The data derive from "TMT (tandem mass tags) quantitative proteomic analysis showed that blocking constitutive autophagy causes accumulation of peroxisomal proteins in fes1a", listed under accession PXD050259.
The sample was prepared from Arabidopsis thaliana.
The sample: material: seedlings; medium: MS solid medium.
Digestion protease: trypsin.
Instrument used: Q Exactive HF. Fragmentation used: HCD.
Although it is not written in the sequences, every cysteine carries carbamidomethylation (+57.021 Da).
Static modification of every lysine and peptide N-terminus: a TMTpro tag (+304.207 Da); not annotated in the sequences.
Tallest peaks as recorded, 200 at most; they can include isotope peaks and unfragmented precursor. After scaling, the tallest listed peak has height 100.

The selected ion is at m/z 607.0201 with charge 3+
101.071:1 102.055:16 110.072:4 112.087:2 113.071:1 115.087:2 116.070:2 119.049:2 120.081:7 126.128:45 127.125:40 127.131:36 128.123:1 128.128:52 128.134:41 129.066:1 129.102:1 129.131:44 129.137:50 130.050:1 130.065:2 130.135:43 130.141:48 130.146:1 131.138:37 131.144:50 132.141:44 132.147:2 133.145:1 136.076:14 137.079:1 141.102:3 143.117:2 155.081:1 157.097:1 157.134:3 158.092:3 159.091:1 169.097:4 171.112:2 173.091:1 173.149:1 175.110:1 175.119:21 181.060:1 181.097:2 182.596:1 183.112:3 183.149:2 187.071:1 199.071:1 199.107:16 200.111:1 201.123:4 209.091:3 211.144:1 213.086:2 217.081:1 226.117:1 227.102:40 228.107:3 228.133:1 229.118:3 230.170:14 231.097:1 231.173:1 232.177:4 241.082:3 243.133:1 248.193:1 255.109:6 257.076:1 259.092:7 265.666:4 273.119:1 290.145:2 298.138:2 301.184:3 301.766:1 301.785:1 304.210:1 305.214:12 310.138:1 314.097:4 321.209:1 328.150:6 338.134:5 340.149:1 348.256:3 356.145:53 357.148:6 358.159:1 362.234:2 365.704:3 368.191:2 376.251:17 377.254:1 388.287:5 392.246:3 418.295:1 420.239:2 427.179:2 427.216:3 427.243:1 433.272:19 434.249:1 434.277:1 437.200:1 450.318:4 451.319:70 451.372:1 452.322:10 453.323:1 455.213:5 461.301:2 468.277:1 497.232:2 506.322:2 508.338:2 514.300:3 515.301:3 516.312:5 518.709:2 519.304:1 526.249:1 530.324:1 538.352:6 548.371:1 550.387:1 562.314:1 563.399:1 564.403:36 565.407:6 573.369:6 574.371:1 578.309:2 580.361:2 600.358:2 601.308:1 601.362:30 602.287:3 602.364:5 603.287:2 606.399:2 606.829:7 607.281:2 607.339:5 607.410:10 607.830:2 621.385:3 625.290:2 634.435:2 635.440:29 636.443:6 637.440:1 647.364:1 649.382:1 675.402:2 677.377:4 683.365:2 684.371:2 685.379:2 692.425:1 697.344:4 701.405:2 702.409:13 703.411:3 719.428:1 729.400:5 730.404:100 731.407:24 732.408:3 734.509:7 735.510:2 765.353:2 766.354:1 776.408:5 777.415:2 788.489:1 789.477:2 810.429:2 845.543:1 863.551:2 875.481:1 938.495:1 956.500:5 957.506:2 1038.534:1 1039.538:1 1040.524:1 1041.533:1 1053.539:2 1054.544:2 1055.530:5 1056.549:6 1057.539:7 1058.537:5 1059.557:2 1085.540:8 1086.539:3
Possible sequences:
1. AGPAEPEEVAIK - firm
Modifications: only the fixed ones
Molecular formula: C69[13C]14H137N15[15N]4O25
Calculated mass: 1818.0384 Da
Backbone bonds with an ion: 10 of 11
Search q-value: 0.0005
Order not shown by the fragments: P6-E7
Ion assignments: E immonium (102.06) | reporter (126.13) | reporter (127.13) | reporter (127.13) | reporter (128.12) | reporter (128.13) | reporter (128.13) | reporter (129.13) | reporter (129.14) | reporter (130.14) | reporter (130.14) | reporter (130.15) | reporter (131.14) | reporter (131.14) | reporter (132.14) | reporter (132.15) | reporter (133.15) | PA-CO internal (141.10) | VA-CO internal (143.12) | GP internal (155.08) | PA internal (169.10) | VA internal (171.11) | EP-CO internal (199.11) | EP-CO internal M+1 (200.11) | EV-CO internal (201.12) | EP-H2O internal (209.09) | GPA internal (226.12) | EP internal (227.10) | EP internal M+1 (228.11) | EV internal (229.12) | EE-CO internal (231.10) | EE-H2O internal (241.08) | EE internal (259.09) | PAE internal (298.14) | intact tag (305.21) | EPE-H2O internal (338.13) | EEV-H2O internal (340.15) | a1 (348.26) | EPE internal (356.15) | EPE internal M+1 (357.15) | EEV internal (358.16) | b1 (376.25) | b1 M+1 (377.25) | AEPE internal (427.18) | b2 (433.27) | b2 M+1 (434.28) | y1 (451.32) | y1 M+1 (452.32) | y1 M+2 (453.32) | PEEV internal (455.21) | PEEVA internal (526.25) | b3 (530.32) | y2 (564.40) | y2 M+1 (565.41) | a4 (573.37) | a4 M+1 (574.37) | b4 (601.36) | b4 M+1 (602.36) | y3 (635.44) | y3 M+1 (636.44) | y10-NH3^2 (685.38) | a5 (702.41) | a5 M+1 (703.41) | b5 (730.40) | b5 M+1 (731.41) | b5 M+2 (732.41) | y4 (734.51) | y4 M+1 (735.51) | y5-H2O (845.54) | y5 (863.55) | b7-H2O (938.50) | b7 (956.50) | b7 M+1 (957.51) | b8 (1085.54) | b8 M+1 (1086.54)